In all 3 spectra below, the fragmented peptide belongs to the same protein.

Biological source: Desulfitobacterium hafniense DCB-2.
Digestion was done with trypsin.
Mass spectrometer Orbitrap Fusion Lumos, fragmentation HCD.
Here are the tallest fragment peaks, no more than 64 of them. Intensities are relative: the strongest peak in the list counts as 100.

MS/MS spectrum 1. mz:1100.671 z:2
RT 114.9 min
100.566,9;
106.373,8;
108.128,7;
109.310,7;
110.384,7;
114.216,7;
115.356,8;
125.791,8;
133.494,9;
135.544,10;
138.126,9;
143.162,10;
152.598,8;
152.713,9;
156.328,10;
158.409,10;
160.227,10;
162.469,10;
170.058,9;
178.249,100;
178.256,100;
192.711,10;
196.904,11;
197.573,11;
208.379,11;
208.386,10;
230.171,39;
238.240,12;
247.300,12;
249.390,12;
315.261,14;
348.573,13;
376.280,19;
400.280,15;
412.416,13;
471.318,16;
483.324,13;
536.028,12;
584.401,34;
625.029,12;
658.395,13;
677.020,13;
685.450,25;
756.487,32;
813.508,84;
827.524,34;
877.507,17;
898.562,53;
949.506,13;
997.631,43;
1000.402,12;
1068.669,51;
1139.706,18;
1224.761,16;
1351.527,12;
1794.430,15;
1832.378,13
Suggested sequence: [+229.1629]-IGALTAAAVAVGVPM[+15.9949]GSLK[+229.1629] - 0.99
Peaks accounted for:
ion	m/z
y1 +K[+229.1629]	376.280
y6	877.507
b2 +[+229.1629]-IG	400.280
b3 +A	471.318
b4 +L	584.401
b5 +T	685.450
b6 +A	756.487
b7 +A	827.524
b8 +A	898.562
b9 +V	997.631
b10 +A	1068.669
b12 +VG	1224.761
y6-64	813.508
y10-64	1139.706
a1	315.261
cleaved tag	230.171

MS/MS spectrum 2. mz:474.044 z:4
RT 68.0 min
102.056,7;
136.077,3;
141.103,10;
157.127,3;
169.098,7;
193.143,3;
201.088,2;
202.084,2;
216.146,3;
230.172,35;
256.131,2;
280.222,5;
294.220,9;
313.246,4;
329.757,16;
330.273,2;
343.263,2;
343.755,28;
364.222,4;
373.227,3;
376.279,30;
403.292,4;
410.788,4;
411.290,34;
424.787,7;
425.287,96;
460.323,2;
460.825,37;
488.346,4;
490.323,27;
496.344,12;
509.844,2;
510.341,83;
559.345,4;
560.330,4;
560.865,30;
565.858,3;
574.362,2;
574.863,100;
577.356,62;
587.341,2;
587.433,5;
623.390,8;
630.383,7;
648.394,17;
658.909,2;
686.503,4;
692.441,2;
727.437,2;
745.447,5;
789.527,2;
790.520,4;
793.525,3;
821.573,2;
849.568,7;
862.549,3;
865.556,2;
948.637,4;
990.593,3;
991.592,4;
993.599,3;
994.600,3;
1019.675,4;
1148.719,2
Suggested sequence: [+229.1629]-K[+229.1629]VYVAEPASNK[+229.1629] - 0.99
Peaks accounted for:
ion	m/z
y1 +K[+229.1629]	376.279
y2 +N	490.323
y3 +S	577.356
y4 +A	648.394
y5 +P	745.447
y5(2+)	373.227
b1 +[+229.1629]-K[+229.1629]	587.433
b1(2+)	294.220
b2 +V	686.503
b2(2+)	343.755
b3 +Y	849.568
b3(2+)	425.287
b4 +V	948.637
b5 +A	1019.675
b5(2+)	510.341
b6 +E	1148.719
b6(2+)	574.863
b7(2+) +P	623.390
b8(2+) +A	658.909
y3-18	559.345
y3-17	560.330
y4-18	630.383
y5-18	727.437
y5-18(2+)	364.222
b6-18(2+)	565.858
a3	821.573
int(PA-28)	141.103
int(PA)	169.098
int(AE)	201.088
int(SN)	202.084
int(PAS)	256.131
E immonium	102.056
Y immonium	136.077
cleaved tag	230.172

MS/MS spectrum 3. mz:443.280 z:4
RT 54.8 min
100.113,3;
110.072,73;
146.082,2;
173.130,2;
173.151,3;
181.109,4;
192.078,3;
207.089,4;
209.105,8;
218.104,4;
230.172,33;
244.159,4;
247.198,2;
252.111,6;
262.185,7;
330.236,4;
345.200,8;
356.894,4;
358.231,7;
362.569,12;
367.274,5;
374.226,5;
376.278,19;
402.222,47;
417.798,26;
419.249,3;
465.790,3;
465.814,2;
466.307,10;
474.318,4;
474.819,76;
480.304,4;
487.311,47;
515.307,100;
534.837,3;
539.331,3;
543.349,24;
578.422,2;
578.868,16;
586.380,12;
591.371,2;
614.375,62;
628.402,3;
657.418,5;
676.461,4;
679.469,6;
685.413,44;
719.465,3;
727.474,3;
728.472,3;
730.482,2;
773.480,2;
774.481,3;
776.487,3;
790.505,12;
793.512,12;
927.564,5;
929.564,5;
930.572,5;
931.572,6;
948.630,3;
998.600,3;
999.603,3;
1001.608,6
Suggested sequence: [+229.1629]-DGIVAHNTK[+229.1629]K[+229.1629] - 0.99
Peaks accounted for:
ion	m/z
y1 +K[+229.1629]	376.278
y2(2+) +K[+229.1629]	367.274
y3(2+) +T	417.798
y4 +N	948.630
y4(2+)	474.819
y5(2+) +H	543.349
y5(3+)	362.569
y6(2+) +A	578.868
y7(2+) +V	628.402
b1 +[+229.1629]-D	345.200
b2 +G	402.222
b3 +I	515.307
b4 +V	614.375
b5 +A	685.413
y4-18(2+)	465.814
y4-17(2+)	466.307
y5-17(2+)	534.837
a2	374.226
a3	487.311
a4	586.380
a5	657.418
int(AH-28)	181.109
int(AH)	209.105
int(HN)	252.111
H immonium	110.072
cleaved tag	230.172

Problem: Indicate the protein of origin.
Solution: 4Fe-4S ferredoxin iron-sulfur binding domain protein (Dhaf_3360, B8G2M8).

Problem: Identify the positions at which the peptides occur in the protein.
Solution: IGALTAAAVAVGVPMGSLK (16-34), KVYVAEPASNK (84-94), DGIVAHNTKK (124-133).

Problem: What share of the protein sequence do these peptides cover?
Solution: The coverage comes to 40 of 224 residues, or 18%.